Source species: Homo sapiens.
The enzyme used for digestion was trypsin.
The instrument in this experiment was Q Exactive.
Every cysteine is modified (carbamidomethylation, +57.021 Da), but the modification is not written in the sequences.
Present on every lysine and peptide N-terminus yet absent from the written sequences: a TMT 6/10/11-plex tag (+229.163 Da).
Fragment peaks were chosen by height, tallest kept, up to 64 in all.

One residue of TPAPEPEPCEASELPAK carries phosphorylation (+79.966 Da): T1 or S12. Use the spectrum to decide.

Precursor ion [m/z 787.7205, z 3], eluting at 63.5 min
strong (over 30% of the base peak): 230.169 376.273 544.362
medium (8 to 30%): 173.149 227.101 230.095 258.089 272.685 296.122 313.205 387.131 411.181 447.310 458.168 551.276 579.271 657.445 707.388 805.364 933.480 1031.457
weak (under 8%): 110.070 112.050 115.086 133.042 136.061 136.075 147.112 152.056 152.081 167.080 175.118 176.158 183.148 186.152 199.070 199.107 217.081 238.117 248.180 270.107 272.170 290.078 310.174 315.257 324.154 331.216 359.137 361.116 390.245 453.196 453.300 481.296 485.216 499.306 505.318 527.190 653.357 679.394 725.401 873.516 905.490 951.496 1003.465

T1 accounts for b1 at 411.181, b5 at 805.364 and b7 at 1031.457, which S12 cannot do. Assigned site T1: T[+79.9663]PAPEPEPCEASELPAK.

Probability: 0.99
Marked peaks: 133.042 = imm. C(cam), 199.070 = internal-SE-H2O, 199.107 = internal-PE-CO, 217.081 = internal-SE, 227.101 = internal-PE, 230.095 = internal-PC-CO, 230.169 = whole tag, 258.089 = internal-PC, 272.685 = y3²⁺, 290.078 = internal-CE, 324.154 = internal-PEP, 361.116 = internal-CEA, 376.273 = y1, 387.131 = internal-EPC, 411.181 = b1, 447.310 = y2, 453.196 = internal-PEPE, 458.168 = internal-PCEA, 481.296 = b3-H3PO4, 544.362 = y3, 551.276 = a3, 579.271 = b3, 657.445 = y4, 707.388 = b5-H3PO4, 805.364 = b5, 873.516 = y6, 933.480 = b7-H3PO4, 1003.465 = a7, 1031.457 = b7